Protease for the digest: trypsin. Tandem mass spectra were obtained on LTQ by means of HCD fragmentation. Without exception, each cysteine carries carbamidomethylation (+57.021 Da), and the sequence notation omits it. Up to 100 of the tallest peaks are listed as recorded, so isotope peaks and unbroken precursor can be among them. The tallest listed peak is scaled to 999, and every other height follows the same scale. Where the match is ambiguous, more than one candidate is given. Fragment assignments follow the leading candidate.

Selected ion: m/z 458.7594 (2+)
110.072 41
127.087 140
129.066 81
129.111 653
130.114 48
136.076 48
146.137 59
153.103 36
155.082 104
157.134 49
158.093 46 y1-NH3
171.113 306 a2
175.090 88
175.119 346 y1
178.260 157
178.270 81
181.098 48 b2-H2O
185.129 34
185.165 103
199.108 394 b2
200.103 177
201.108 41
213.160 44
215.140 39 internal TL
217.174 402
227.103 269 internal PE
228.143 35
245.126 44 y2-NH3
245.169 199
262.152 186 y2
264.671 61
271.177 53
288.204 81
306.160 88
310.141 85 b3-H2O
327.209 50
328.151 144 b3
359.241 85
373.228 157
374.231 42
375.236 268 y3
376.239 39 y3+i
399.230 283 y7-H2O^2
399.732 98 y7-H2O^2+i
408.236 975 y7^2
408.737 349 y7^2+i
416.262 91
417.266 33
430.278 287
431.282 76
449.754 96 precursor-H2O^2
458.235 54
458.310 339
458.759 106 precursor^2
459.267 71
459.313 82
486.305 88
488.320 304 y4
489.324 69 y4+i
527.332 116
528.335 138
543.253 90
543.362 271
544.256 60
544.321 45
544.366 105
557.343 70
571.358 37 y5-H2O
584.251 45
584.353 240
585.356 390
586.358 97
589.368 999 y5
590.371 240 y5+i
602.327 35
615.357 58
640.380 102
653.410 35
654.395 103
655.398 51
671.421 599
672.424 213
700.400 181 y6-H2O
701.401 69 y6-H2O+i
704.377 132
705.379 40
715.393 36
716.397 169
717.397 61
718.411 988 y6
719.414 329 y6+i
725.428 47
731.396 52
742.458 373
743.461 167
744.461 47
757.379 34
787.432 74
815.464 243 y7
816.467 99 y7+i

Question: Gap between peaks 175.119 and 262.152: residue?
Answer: Spacing 87.033 -> serine (S), residue mass 87.032.

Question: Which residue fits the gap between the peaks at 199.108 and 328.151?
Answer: The interval measures 129.043 and matches glutamate (E), residue mass 129.043.

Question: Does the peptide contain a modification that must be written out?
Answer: No.

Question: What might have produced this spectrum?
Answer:
#1 TPETLISR | 99%
Likely also present: GAAMGPAALR, 2+, precursor 457.75. Ions: b2 129.066, b3 200.103, y2 288.204, y3 359.241, y4 430.278, y5 527.332, y6 584.353, y7 715.393